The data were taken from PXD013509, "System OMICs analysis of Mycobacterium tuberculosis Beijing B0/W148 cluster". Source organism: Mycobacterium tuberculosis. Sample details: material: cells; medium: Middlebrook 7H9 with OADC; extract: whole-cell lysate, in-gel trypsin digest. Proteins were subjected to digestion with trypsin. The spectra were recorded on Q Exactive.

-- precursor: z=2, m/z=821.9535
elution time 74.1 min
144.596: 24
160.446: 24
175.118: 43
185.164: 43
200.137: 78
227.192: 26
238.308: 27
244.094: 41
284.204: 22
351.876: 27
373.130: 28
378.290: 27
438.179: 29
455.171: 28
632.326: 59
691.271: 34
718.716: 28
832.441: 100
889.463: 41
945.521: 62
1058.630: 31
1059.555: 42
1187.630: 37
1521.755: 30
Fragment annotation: 175.118: y1; 185.164: a2; 373.130: internal-NEE; 632.326: y6; 832.441: y8; 945.521: y9; 1187.630: y11
Matches:
1. IVNEELISILGGETR, probability 90%
Mods: none
Chemical formula: C71H123N19O25
Calculated monoisotopic mass: 1641.8938 Da
Mass error: -0.8 ppm
Intensity explained: 40%
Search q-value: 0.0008
Protein match: Signal recognition particle protein (ffh, P9WGD7)
Order not fixed by the main ion series: I1-E4, E5-L6, S8-I9, L10-T14